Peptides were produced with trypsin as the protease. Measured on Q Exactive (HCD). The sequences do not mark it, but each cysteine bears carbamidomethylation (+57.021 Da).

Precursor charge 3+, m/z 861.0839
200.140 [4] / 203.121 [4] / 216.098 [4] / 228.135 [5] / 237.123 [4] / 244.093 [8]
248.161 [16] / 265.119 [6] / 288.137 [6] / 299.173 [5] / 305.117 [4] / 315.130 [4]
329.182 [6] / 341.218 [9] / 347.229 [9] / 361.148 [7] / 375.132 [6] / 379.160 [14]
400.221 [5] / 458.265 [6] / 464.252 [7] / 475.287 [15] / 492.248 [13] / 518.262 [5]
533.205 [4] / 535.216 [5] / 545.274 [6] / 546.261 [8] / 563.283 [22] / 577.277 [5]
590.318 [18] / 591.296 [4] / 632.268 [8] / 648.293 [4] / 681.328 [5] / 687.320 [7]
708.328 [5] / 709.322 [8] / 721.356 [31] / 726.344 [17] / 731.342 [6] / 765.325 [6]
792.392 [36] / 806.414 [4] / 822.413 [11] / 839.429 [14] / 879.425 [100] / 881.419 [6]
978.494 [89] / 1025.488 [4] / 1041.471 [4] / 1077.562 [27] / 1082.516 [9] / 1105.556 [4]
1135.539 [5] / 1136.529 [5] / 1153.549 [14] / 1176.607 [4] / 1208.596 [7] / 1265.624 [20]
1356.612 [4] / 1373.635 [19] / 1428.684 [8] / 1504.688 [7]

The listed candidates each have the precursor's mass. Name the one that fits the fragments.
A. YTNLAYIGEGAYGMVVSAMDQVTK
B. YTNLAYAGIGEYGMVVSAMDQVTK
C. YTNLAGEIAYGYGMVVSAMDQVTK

It's A: YTNLAYIGEGAYGMVVSAMDQVTK. b and y ion matches: 23 for A, 20 for B and 19 for C.

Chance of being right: 99%
Fragment ions:
mz,ion
248.16,y(2)
347.23,y(3)
475.29,y(4)
590.32,y(5)
721.36,y(6)
792.39,y(7)
879.43,y(8)
978.49,y(9)
1077.56,y(10)
1208.60,y(11)
1265.62,y(12)
1428.68,y(13)
265.12,b(2)
379.16,b(3)
492.25,b(4)
563.28,b(5)
726.34,b(6)
839.43,b(7)
1025.49,b(9)
1082.52,b(10)
1153.55,b(11)
1373.64,b(13)
1504.69,b(14)
458.27,y(4)-NH3
361.15,b(3)-H2O
545.27,b(5)-H2O
546.26,b(5)-NH3
709.32,b(6)-NH3
1135.54,b(11)-H2O
1136.53,b(11)-NH3
1356.61,b(13)-NH3
237.12,a(2)
464.25,a(4)
200.14,int. NL-CO
216.10,int. TN
228.14,int. NL
244.09,int. DQ
288.14,int. GMV
299.17,int. NLA
315.13,int. GEGA
329.18,int. TNL
375.13,int. MDQ
400.22,int. TNLA